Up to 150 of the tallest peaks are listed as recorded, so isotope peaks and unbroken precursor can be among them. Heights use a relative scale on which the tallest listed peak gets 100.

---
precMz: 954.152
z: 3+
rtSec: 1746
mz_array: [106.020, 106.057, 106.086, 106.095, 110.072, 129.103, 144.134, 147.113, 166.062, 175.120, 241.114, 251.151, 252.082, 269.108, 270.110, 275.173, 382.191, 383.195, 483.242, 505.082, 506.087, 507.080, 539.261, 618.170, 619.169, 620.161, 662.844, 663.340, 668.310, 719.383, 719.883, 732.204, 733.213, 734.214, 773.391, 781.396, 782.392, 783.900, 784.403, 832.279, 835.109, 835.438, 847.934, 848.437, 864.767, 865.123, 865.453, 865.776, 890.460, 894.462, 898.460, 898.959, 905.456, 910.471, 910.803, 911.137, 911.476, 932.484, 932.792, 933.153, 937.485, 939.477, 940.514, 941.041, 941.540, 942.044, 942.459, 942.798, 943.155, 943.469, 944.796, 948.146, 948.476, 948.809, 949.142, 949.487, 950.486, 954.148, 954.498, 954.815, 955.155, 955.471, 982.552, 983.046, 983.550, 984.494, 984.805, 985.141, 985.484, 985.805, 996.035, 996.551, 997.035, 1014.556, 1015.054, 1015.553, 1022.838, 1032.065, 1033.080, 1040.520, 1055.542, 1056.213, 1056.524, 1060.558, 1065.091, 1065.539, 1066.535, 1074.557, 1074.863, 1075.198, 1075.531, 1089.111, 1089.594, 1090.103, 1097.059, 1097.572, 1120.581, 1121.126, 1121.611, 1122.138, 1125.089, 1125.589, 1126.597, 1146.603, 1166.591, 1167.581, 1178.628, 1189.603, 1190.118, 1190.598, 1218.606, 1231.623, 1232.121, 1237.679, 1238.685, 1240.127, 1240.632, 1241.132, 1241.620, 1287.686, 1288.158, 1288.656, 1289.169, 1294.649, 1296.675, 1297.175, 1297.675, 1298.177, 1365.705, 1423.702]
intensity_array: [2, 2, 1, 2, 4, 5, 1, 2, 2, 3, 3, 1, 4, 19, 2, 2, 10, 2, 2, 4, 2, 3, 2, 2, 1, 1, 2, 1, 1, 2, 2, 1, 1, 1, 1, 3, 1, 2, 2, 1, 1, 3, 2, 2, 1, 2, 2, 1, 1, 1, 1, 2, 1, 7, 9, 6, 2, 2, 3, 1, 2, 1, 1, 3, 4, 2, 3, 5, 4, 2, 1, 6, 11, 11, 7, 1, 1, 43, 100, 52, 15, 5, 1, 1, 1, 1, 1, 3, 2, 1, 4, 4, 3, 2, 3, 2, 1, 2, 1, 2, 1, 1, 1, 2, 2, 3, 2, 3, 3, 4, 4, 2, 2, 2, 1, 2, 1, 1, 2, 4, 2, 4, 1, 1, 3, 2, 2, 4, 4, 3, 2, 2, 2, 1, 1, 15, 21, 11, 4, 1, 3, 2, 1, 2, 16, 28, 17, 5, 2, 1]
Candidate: MHLTEEEKRVALEQTGNILENYSR (confidence 99%)
Modified residues: none
Backbone bonds with an ion: 18 of 23
Protein match: NADH-quinone oxidoreductase subunit E (SAMN02745219_01616, A0A1M6G3Y3)
Matched peaks: H immonium 110.072 | y1 175.120 | a2 241.114 | HL internal 251.151 | b2 269.108 | b2 13C 270.110 | b3 382.191 | b3 13C 383.195 | b4 483.242 | y4 539.261 | b11^2 662.844 | b11^2 13C 663.340 | y5 668.310 | b12^2 719.383 | b12^2 13C 719.883 | y6 781.396 | b13^2 783.900 | b13^2 13C 784.403 | b14^2 847.934 | b14^2 13C 848.437 | y7 894.462 | b15^2 898.460 | b15^2 13C 898.959 | y23^3 910.471 | y23^3 13C 910.803 | y23^3 13C2 911.137 | y23^3 13C3 911.476 | prec-H2O^3 948.146 | prec-H2O^3 13C 948.476 | prec-H2O^3 13C2 948.809 | prec-H2O^3 13C3 949.142 | prec^3 954.148 | y17^2 996.035 | b18^2 1040.520 | y18^2 1060.558 | y9 1065.539 | y9 13C 1066.535 | b19^2 1097.059 | y19^2 1125.089 | y19^2 13C 1125.589 | y10 1166.591 | y20^2 1189.603 | b21^2 1218.606 | y21-NH3^2 1231.623 | y21-NH3^2 13C 1232.121 | y21^2 1240.127 | y21^2 13C 1240.632 | y21^2 13C2 1241.132 | y22-H2O^2 1287.686 | y22-NH3^2 1288.158 | y22-NH3^2 13C 1288.656 | y11 1294.649 | y22^2 1296.675 | y22^2 13C 1297.175 | y22^2 13C2 1297.675 | y22^2 13C3 1298.177 | y12 1423.702

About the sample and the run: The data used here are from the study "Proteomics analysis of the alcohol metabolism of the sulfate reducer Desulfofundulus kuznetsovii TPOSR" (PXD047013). Biological source: Desulfofundulus sp. TPOSR. The sample: strain: TPOSR (DSM 110707); genome: GCF_011393055.1; material: cells; treatment: lactate (20 mM) as electron donor; time: mid-exponential phase. Proteins were cut into peptides with trypsin. Measured on Orbitrap Exploris 480 (HCD).